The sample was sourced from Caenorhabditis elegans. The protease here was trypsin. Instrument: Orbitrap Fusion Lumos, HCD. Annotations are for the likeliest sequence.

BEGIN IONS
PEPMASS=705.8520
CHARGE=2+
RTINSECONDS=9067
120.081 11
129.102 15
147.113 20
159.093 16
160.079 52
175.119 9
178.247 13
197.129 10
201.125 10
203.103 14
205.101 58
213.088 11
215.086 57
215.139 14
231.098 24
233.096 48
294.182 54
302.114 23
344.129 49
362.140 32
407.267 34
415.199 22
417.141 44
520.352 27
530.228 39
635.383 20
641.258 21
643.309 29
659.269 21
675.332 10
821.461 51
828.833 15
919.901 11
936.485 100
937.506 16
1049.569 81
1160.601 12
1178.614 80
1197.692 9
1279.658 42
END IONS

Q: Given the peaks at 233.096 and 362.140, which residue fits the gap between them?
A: The match is glutamate (E): gap 129.044, residue mass 129.043.

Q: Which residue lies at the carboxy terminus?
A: K, lysine.

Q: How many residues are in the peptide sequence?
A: Number of residues: 11.

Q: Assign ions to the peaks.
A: {"y1": 147.113, "y2": 294.182, "y3": 407.267, "y4": 520.352, "y5": 635.383, "y6": 821.461, "y7": 936.485, "y8": 1049.569, "y9": 1178.614, "y10": 1279.658, "b2": 233.096, "b3": 362.140, "y1-H2O": 129.102, "y9-H2O": 1160.601, "b2-H2O": 215.086, "b3-H2O": 344.129, "a2": 205.101, "internal-TE-CO": 203.103, "internal-TE-H2O": 213.088, "internal-TE": 231.098, "internal-DW": 302.114, "internal-LDW": 415.199, "internal-DWD": 417.141, "internal-LDWD": 530.228, "imm(F)": 120.081, "imm(W)": 159.093}

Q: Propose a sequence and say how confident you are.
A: MTELDWDLIFK
Posterior probability: 99%

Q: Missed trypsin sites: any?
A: No site was missed.